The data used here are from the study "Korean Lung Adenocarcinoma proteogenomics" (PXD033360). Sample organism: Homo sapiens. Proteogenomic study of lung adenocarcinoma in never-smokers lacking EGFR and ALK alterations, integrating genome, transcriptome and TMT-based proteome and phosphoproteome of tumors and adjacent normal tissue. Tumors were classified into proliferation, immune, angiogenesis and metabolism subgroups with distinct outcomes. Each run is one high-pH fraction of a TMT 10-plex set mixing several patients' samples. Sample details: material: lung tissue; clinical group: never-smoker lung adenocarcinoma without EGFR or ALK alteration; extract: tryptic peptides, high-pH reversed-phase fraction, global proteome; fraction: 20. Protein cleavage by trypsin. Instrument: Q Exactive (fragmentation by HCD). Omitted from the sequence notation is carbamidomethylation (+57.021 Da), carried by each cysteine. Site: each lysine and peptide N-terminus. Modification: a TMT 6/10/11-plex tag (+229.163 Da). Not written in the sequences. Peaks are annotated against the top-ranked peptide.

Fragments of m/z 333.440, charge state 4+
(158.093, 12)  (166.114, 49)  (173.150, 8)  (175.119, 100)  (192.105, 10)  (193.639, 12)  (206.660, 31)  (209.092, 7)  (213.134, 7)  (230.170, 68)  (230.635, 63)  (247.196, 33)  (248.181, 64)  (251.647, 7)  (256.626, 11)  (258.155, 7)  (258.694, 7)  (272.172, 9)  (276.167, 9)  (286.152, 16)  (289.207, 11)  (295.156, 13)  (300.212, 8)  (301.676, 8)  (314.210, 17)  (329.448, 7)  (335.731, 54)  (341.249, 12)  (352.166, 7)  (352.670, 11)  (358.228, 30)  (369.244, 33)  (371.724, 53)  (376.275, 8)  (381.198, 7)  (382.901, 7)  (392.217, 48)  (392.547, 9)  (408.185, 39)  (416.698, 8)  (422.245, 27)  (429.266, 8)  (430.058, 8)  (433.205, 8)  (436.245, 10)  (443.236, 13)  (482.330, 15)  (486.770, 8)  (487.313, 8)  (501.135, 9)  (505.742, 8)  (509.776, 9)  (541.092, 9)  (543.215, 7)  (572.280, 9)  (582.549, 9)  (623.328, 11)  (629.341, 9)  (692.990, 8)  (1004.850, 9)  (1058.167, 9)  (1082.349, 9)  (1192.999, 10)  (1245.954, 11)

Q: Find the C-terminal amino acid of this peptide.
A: R (arginine).

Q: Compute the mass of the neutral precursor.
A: 1329.731 Da, obtained as 4 × (m/z − 1.00728).

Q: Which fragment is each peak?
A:
175.119	y_1 +R
166.114	y_2++ +R
230.635	y_3++ +E
295.156	y_4++ +E
352.670	y_5++ +D
416.698	y_6++ +Q
193.639	b_1++ +R
314.210	b_3++ +LQ
371.724	b_4++ +D
436.245	b_5++ +E
158.093	y_1-NH3
443.236	y_3-NH3
572.280	y_4-NH3
286.152	y_4-H2O++
408.185	y_6-NH3++
482.330	b_2-NH3
230.170	cleaved tag

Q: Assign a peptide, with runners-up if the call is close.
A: RLQDEERR
Estimated confidence: 99%